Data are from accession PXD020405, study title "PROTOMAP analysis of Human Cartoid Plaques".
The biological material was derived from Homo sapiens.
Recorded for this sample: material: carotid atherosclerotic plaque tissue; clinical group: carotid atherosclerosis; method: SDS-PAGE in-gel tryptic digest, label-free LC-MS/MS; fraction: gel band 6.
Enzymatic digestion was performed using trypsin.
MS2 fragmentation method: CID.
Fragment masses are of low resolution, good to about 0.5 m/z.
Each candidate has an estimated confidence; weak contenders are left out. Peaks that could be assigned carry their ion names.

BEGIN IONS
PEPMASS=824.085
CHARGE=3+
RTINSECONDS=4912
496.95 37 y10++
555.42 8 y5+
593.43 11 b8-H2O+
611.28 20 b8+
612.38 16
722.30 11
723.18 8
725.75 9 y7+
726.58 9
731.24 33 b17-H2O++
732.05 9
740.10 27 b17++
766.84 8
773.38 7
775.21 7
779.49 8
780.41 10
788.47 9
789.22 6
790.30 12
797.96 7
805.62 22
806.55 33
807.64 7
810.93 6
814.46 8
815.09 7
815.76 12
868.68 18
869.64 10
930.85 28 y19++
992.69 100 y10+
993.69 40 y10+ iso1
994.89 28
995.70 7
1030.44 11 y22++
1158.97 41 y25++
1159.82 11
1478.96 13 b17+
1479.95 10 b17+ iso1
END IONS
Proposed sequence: GPP[+15.9949]GSAGAP[+15.9949]GKDGLNGLP[+15.9949]GPIGP[+15.9949]P[+15.9949]GPR
Estimated confidence: unlikely
Runners-up: GPP[+15.9949]GSAGAP[+15.9949]GKDGLNGLP[+15.9949]GPIGPP[+15.9949]GP[+15.9949]R (unlikely)